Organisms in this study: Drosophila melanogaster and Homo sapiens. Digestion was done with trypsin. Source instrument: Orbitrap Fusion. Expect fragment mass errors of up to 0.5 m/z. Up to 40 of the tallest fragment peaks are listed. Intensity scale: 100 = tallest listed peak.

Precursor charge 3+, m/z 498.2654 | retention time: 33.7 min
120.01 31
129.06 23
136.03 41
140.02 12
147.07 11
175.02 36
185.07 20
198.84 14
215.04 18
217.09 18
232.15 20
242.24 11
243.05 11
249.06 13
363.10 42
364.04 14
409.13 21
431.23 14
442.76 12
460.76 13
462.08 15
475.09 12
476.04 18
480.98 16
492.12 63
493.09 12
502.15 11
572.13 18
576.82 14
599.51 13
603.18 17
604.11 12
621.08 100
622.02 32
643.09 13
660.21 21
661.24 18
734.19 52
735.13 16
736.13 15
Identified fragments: 175.02 y_1 +R, 232.15 y_2 +G, 492.12 y_4 +EM, 621.08 y_5 +E, 734.19 y_6 +I, 476.04 b_4, 660.21 b_6 +LA, 215.04 y_2-NH3, 475.09 y_4-NH3, 603.18 y_5-H2O, 217.09 b_2-H2O, 572.13 b_5-NH3, 363.10 y_3 or b_3, 136.03 imm(Y), 493.09 y_4 isotope, 622.02 y_5 isotope, 735.13 y_6 isotope
Putative IDs:
- YAQLLAVIEEMGR (99%)
PTMs: none | Chemical formula: C66H109N17O20S | Species: Drosophila melanogaster | Observed mass: 1491.774 Da | Order not fixed by the main ion series: Y1-L4, L5-A6, E10-M11